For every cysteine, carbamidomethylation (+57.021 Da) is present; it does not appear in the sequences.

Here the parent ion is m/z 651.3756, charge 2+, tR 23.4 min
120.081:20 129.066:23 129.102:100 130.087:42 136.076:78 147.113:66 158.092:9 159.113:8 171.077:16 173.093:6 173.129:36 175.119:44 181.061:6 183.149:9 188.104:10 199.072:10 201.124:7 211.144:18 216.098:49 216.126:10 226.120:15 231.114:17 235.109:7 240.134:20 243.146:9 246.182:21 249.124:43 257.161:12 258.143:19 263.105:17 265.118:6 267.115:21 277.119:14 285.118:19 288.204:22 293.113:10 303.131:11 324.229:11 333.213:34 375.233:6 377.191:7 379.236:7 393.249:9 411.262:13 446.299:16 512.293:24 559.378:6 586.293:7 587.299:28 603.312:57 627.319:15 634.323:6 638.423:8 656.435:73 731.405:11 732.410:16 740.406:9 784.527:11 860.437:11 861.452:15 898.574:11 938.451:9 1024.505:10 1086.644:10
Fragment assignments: [(147.11, "y1 +K"), (246.18, "y2 +V"), (333.21, "y3 +S"), (446.30, "y4 +L"), (559.38, "y5 +L"), (656.44, "y6 +P"), (784.53, "y7 +K"), (898.57, "y8 +N"), (1086.64, "y10 +ST"), (216.10, "b2 +TN"), (303.13, "b3 +S"), (129.10, "y1-H2O"), (130.09, "y1-NH3"), (638.42, "y6-H2O"), (199.07, "b2-NH3"), (285.12, "b3-H2O"), (188.10, "a2"), (324.23, "int(PLL)"), (411.26, "int(PLLS)")]
Best candidate: TNSTNKPLLSVK, probability 99%
Mass error: +1.2 ppm
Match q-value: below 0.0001
Observed mass: 1300.737 Da

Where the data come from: Species in the dataset: Candida albicans and Proteus mirabilis HI4320. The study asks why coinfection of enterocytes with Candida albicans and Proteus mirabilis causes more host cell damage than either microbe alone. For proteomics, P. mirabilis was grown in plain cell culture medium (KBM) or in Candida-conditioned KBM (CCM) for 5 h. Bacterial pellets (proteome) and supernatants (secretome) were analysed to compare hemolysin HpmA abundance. The sample: strain: HI4320; medium: KBM cell culture medium; treatment: none (unconditioned medium); time: 5 h. The protein sample was treated with trypsin for digestion. Measured on Q Exactive HF.